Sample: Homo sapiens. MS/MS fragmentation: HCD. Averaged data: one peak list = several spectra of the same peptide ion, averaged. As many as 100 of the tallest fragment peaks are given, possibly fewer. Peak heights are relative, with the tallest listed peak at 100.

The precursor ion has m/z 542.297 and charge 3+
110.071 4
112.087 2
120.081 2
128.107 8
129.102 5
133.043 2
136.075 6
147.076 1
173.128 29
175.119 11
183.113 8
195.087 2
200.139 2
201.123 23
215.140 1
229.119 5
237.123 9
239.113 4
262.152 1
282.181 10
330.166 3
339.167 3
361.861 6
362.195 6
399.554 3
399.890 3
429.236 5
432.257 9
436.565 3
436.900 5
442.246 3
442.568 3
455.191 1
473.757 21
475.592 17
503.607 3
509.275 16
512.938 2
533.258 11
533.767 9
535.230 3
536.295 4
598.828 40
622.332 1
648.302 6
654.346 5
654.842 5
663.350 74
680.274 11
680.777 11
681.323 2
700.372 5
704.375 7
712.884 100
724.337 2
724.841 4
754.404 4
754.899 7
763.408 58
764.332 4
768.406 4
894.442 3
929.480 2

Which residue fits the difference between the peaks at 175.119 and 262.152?
For a gap of 87.033, the match is serine (S), with residue mass 87.032.

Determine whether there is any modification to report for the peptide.
The answer is no.

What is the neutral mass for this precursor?
1623.869 Da, which is the difference m/z − 1.00728 multiplied by 3.

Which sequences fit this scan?
- VTVEIHGVSRDVASR, probability 99%

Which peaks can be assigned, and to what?
712.884 (y13^2), 663.350 (y12^2), 763.408 (y14^2), 598.828 (y11^2), 173.128 (a2), 201.123 (b2), 473.757 (y9^2), 475.592 (y13^3), 509.275 (y14^3), 175.119 (y1), 282.181 (b3-18), 432.257 (y4), 183.113 (b2-18), 754.899 (y14-17^2), 704.375 (y13-17^2), 654.842 (y12-17^2), 429.236 (b4), 229.119 (internal VE), 654.346 (y12-18^2), 754.404 (y14-18^2), 536.295 (parent-18^3), 110.071 (imm(H)), 330.166 (internal TVE), 442.246 (internal RDVA), 442.568 (y12^3), 195.087 (internal HG), 929.480 (y9-17), 112.087 (imm(R-17)), 262.152 (y2)